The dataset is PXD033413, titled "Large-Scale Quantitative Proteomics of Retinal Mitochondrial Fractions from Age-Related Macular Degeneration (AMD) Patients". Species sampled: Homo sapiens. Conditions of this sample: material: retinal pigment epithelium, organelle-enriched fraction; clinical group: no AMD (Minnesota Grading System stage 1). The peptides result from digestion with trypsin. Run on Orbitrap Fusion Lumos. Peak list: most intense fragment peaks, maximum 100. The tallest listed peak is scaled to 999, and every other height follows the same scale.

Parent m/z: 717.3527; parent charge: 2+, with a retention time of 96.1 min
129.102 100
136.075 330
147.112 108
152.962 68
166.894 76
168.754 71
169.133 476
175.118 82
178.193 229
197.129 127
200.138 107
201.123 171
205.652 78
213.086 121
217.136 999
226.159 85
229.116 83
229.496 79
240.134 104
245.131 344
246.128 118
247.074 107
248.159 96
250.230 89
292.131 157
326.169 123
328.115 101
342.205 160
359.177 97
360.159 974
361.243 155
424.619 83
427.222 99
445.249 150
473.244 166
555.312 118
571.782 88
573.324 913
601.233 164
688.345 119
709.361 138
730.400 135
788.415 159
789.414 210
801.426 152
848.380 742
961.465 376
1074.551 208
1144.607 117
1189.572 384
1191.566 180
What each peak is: y1 +K 147.112; y2 +T 248.159; y3 +L 361.243; y5 +PD 573.324; y6 +D 688.345; y7 +C[Carbamidomethyl] 848.380; y8 +I 961.465; y9 +L 1074.551; y10 +N[Deamidated] 1189.572; b2 +IM 245.131; b3 +N[Deamidated] 360.159; b4 +L 473.244; y1-H2O 129.102; y5-H2O 555.312; a2 217.136; a4 445.249; int(N[Deamidated]L-CO) 201.123; int(DP) 213.086; int(N[Deamidated]L) 229.116; int(MN[Deamidated]) 247.074; int(PDL) 326.169; int(DPD) 328.115
Putative IDs:
1. IMN[Deamidated]LIC[Carbamidomethyl]DPDLTK, probability 99%
Mods: deamidation on N3 and carbamidomethylation on C6; Elemental formula: C61H104N14O21S2; Mass error: -2.3 ppm; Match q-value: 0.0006; Species: Homo sapiens; Precursor neutral mass: 1432.691 Da